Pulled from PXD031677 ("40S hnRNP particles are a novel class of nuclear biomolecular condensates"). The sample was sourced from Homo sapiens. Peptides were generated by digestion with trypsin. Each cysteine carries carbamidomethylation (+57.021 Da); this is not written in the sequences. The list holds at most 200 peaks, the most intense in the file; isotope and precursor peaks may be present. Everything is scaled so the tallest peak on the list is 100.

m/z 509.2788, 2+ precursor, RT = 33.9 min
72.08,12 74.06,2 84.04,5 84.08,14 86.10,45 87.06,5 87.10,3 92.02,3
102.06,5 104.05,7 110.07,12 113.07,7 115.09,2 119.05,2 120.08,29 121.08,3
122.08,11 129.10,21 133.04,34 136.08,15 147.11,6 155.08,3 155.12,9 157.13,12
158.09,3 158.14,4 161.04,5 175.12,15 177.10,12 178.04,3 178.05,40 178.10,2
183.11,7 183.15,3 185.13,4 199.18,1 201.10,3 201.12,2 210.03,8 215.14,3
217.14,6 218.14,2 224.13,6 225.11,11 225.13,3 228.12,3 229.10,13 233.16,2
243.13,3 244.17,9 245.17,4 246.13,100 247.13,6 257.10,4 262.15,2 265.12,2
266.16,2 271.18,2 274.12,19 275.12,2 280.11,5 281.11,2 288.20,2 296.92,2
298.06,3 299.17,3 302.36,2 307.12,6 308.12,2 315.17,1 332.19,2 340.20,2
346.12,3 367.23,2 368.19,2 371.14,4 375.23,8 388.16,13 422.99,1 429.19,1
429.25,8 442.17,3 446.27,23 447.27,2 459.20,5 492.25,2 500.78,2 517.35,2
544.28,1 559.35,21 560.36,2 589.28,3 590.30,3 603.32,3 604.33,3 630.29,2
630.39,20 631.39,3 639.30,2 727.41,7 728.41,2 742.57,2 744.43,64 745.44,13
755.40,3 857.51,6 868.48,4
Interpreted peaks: immonium L/I = 86.10 | immonium N = 87.06 | immonium L/I isotope = 87.10 | a1 = 133.04 | int(AL-CO) = 157.13 | y1-NH3 = 158.09 | y1 = 175.12 | int(SL-H2O) = 183.11 | int(AL) = 185.13 | int(SL) = 201.12 | a2 = 246.13 | a2 isotope = 247.13 | y2-NH3 = 271.18 | b2 = 274.12 | b2 isotope = 275.12 | y2 = 288.20 | int(LNA) = 299.17 | b3-NH3 = 371.14 | y3 = 375.23 | b3 = 388.16 | y4-NH3 = 429.25 | b4-NH3 = 442.17 | y4 = 446.27 | b4 = 459.20 | y5 = 559.35 | y5 isotope = 560.36 | y6 = 630.39 | y7-NH3 = 727.41 | y7-NH3 isotope = 728.41 | y7 = 744.43 | y7 isotope = 745.44
Peptide: CLNALASLR - 0.99
Mods: only the fixed ones; Monoisotopic mass: 1016.5437 Da; Mass error: -0.6 ppm; Explained intensity: 54%; Backbone bonds with an ion: 7 of 8; Protein match: Spermatid perinuclear RNA-binding protein (STRBP, Q96SI9); Protein's organism: Homo sapiens